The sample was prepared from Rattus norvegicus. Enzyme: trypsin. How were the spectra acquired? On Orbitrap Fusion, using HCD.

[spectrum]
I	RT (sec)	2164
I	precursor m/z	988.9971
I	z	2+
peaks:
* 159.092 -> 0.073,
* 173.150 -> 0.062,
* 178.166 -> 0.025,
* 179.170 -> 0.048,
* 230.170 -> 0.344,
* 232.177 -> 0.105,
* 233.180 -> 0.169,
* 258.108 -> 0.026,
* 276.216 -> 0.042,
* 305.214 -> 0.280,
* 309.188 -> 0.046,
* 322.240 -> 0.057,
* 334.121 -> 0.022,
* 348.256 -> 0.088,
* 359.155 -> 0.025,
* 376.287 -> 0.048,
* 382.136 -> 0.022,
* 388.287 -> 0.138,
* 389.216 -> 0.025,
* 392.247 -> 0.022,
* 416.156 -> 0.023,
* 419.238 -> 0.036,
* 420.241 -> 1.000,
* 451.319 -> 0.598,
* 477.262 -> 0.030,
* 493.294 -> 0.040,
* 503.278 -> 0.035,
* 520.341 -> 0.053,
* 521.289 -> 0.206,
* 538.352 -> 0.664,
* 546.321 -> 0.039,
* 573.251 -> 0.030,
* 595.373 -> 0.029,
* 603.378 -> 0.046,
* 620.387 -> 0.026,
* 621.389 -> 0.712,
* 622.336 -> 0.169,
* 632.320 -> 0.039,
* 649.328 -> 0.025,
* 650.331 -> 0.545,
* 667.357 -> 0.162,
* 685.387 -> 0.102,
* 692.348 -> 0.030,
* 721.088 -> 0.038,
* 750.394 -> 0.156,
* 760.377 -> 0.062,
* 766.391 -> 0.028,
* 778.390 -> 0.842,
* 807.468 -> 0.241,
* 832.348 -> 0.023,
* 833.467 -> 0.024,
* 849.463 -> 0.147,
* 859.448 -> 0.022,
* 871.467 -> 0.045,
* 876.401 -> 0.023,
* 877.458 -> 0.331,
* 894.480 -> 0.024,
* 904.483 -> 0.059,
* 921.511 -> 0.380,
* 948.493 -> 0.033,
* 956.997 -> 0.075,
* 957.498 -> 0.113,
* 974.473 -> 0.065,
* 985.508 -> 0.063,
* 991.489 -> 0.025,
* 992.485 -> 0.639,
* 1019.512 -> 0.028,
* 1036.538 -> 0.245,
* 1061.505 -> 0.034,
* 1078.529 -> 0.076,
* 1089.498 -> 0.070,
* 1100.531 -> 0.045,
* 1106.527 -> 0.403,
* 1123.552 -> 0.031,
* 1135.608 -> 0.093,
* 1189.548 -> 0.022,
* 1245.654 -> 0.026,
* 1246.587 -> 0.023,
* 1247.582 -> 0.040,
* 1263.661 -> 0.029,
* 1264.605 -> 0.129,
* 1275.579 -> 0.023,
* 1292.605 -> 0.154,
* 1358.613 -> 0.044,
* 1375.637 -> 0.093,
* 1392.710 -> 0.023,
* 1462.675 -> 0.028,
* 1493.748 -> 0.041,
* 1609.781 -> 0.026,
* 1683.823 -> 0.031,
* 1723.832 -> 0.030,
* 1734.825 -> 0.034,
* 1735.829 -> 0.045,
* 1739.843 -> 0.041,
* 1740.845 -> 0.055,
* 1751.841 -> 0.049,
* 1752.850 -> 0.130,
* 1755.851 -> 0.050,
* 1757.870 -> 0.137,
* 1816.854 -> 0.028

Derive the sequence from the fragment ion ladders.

Precursor at m/z 988.9971 and 2+, hence neutral mass 1975.980 Da.

y ladder as read from the C-terminus, with water plus a proton (19.018) as the base:
y1 451.319: +432.301 = K(+304.21)
y2 538.352: +87.033 = S
y3 685.387: +147.035 = M(+15.99)
y4 871.467: +186.080 = W
y5 985.508: +114.041 = N
y6 1100.531: +115.023 = D
Remaining mass between the last y ion and MH+: 876.46 = an open gap

b ions, from the N-terminus, starting at a proton (1.007):
b1 420.241: +419.234 = D with the terminal +304.21
b2 521.289: +101.048 = T
b3 650.331: +129.042 = E
b4 778.390: +128.059 = Q
b5 877.458: +99.068 = V
b6 992.485: +115.027 = D
b7 1106.527: +114.042 = N
b8 1292.605: +186.078 = W
From the last b ion to the whole peptide (MH+ - H2O): 666.37 = an open gap

Sequence matched: [TMTpro]-DTEQVDNWM[Oxidation]SK[TMTpro] (theoretical mass 1975.981 Da).

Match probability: 99%
Identified fragments: y1 451.32; y2 538.35; y3 685.39; y4 871.47; y5 985.51; y6 1100.53; b1 420.24; b2 521.29; b3 650.33; b4 778.39; b5 877.46; b6 992.49; b7 1106.53; b8 1292.61; y2-H2O 520.34; y3-CH4SO 621.39; y4-CH4SO 807.47; y5-CH4SO 921.51; y6-CH4SO 1036.54; y7-CH4SO 1135.61; y8-CH4SO 1263.66; y9-CH4SO 1392.71; y10-CH4SO 1493.75; b2-H2O 503.28; b3-H2O 632.32; b4-H2O 760.38; b5-H2O 859.45; b6-H2O 974.47; b7-NH3 1089.50; b8-NH3 1275.58; b9-CH4SO 1375.64; b10-CH4SO 1462.68; a1 392.25; a2 493.29; a3 622.34; a4 750.39; a5 849.46; a7 1078.53; a8 1264.61; precursor-CH4SO++ 957.00; internal-EQ 258.11; internal-WM[Oxidation] 334.12; internal-TEQ 359.16; internal-DNW 416.16; W immonium 159.09; cleaved tag 305.21; precursor-CH4SO++ isotope 957.50